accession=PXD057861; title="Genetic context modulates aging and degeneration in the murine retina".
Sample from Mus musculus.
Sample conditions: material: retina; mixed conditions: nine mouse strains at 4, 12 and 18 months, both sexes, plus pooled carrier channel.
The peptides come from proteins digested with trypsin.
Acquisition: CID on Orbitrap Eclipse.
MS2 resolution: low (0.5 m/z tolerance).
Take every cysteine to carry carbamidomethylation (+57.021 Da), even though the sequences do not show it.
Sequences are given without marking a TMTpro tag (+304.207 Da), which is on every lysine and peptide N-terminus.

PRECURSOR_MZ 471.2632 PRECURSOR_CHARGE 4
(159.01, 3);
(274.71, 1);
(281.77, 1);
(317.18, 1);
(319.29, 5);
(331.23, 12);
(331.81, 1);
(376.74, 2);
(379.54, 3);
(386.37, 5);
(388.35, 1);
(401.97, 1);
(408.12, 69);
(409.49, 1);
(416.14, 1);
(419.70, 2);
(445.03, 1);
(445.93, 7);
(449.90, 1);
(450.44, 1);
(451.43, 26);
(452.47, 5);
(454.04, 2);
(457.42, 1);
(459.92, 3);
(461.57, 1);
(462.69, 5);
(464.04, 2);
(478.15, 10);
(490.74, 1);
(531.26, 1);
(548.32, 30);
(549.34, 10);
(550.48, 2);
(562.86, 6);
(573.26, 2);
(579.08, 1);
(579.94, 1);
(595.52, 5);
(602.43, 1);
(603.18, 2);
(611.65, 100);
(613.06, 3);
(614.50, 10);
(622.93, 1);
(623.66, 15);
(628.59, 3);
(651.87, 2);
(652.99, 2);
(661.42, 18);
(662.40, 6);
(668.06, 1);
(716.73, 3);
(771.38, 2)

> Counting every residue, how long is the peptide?
Residue count: 11.

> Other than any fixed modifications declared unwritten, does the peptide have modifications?
Modifications to report: none.

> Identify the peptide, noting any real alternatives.
AGDLPDRDTWK
Match confidence: confident, 99%

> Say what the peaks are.
451.43 (y1), 319.29 (y2(2+)), 562.86 (y6(2+)), 611.65 (y7(2+)), 408.12 (y7(3+)), 548.32 (b3), 661.42 (b4), 623.66 (b9(2+)), 614.50 (b9-H2O(2+)), 331.23 (b4(2+) or y5-H2O(3+)), 159.01 (immonium W), 452.47 (y1+i), 549.34 (b3+i), 662.40 (b4+i)